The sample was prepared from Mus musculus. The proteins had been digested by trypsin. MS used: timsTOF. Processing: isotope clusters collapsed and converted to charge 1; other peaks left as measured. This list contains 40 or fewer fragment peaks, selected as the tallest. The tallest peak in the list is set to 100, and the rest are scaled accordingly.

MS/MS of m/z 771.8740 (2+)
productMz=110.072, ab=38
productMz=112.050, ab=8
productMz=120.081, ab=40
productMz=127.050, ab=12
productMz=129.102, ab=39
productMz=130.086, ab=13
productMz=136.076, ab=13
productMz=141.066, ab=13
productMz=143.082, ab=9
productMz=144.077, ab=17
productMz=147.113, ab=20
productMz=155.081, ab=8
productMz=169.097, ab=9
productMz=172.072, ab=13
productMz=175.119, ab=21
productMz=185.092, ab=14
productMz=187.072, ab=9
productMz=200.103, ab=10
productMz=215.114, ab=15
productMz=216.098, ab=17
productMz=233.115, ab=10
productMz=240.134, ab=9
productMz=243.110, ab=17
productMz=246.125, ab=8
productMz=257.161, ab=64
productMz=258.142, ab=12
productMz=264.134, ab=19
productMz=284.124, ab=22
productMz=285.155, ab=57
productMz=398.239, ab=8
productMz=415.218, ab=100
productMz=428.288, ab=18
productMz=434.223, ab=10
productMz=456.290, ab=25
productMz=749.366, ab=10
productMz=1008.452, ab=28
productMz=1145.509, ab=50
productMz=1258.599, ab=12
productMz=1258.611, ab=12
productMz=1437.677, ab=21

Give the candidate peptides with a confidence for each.
[+57.0215]-NIIHGSDSVESAEK (85%)

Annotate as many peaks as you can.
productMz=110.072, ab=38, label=imm H
productMz=112.050, ab=8, label=unknown
productMz=120.081, ab=40, label=unknown
productMz=127.050, ab=12, label=unknown
productMz=129.102, ab=39, label=y1-18
productMz=130.086, ab=13, label=y1-17
productMz=136.076, ab=13, label=unknown
productMz=141.066, ab=13, label=unknown
productMz=143.082, ab=9, label=unknown
productMz=144.077, ab=17, label=a1
productMz=147.113, ab=20, label=y1
productMz=155.081, ab=8, label=unknown
productMz=169.097, ab=9, label=unknown
productMz=172.072, ab=13, label=b1
productMz=175.119, ab=21, label=unknown
productMz=185.092, ab=14, label=unknown
productMz=187.072, ab=9, label=unknown
productMz=200.103, ab=10, label=unknown
productMz=215.114, ab=15, label=unknown
productMz=216.098, ab=17, label=unknown
productMz=233.115, ab=10, label=unknown
productMz=240.134, ab=9, label=unknown
productMz=243.110, ab=17, label=unknown
productMz=246.125, ab=8, label=unknown
productMz=257.161, ab=64, label=a2
productMz=258.142, ab=12, label=y2-18
productMz=264.134, ab=19, label=unknown
productMz=284.124, ab=22, label=unknown
productMz=285.155, ab=57, label=b2
productMz=398.239, ab=8, label=b3
productMz=415.218, ab=100, label=unknown
productMz=428.288, ab=18, label=unknown
productMz=434.223, ab=10, label=y4
productMz=456.290, ab=25, label=unknown
productMz=749.366, ab=10, label=y7
productMz=1008.452, ab=28, label=y10
productMz=1145.509, ab=50, label=y11
productMz=1258.599, ab=12, label=y12
productMz=1258.611, ab=12, label=unknown
productMz=1437.677, ab=21, label=unknown

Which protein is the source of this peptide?
Nucleoside diphosphate kinase B (Nme2, Q01768), residues 115 to 128 (not unique: other genes encoding it, 1).

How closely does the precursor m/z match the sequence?
m/z (calc) = 771.8734; error = +0.8 ppm.

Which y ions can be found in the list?
y1, y4, y7, y10, y11 and y12.